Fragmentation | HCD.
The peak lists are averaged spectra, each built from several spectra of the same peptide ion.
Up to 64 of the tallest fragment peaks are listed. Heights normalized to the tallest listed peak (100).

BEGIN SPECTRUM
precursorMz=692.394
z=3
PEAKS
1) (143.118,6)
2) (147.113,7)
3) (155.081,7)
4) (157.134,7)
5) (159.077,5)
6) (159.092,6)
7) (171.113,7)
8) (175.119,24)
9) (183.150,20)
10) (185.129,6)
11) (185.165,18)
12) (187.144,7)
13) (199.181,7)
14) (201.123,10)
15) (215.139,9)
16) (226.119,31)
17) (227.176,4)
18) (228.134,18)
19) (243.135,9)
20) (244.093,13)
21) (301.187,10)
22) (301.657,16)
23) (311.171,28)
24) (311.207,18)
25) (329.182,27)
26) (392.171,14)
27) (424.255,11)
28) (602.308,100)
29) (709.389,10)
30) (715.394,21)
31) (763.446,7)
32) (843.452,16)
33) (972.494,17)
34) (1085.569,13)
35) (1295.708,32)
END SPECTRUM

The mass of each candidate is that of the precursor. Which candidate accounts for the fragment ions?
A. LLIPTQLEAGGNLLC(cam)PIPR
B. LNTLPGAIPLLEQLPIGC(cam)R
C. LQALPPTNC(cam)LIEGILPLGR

Which one? B, LNTLPGAIPLLEQLPIGC(cam)R.

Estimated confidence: 0.99
Assigned peaks:
175.119 → y1
392.171 → y3
602.308 → y5
301.657 → y5 2+
715.394 → y6
843.452 → y7
972.494 → y8
1085.569 → y9
1295.708 → y11
228.134 → b2
329.182 → b3
311.171 → b3-H2O
424.255 → b4-H2O
301.187 → a3
143.118 → int(IG-CO)
155.081 → int(PG)
157.134 → int(AI-CO)
171.113 → int(IG)
185.129 → int(AI)
187.144 → int(TL-CO)
199.181 → int(LL-CO)
215.139 → int(TL)
226.119 → int(PGA)
227.176 → int(LL)
243.135 → int(LE)